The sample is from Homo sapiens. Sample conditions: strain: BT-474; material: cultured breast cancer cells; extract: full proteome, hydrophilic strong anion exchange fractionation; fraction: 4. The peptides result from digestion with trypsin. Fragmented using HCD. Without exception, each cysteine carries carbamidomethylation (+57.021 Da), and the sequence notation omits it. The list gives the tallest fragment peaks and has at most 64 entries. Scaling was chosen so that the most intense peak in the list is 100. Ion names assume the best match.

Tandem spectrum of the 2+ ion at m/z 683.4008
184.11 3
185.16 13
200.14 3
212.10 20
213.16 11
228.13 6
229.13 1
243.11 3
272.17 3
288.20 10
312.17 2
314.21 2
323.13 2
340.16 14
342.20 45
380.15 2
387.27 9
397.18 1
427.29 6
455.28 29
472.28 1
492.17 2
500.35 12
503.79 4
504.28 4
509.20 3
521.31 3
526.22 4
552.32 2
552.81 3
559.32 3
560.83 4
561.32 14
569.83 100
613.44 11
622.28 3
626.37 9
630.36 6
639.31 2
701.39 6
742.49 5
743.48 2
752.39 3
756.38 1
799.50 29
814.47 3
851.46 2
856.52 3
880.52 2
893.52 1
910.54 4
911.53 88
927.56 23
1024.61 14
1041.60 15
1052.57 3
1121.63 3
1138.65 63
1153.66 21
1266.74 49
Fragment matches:
288.20,y2
387.27,y3
500.35,y4
613.44,y5
742.49,y6
799.50,y7
927.56,y8
1041.60,y9
521.31,y9++
1138.65,y10
569.83,y10++
626.37,y11++
228.13,b2
910.54,y8-NH3
1121.63,y10-NH3
560.83,y10-H2O++
561.32,y10-NH3++
200.14,a2
184.11,internal PN-CO
185.16,internal LV-CO
212.10,internal PN
213.16,internal LV
243.11,internal NQ
340.16,internal PNQ
397.18,internal PNQG
455.28,internal EILV
526.22,internal PNQGE
639.31,internal PNQGEI
Interpretation: [Carbamyl]-AIPNQGEILVIR (0.90)
PTMs: carbamylation on the N-terminus
Precursor mass error: +6.9 ppm
Share of listed intensity explained: 59%
Backbone bonds with an ion: 10 of 11
Source protein: Dynamin-2 (DNM2, P50570)
Residues whose order the peaks leave open: I11-R12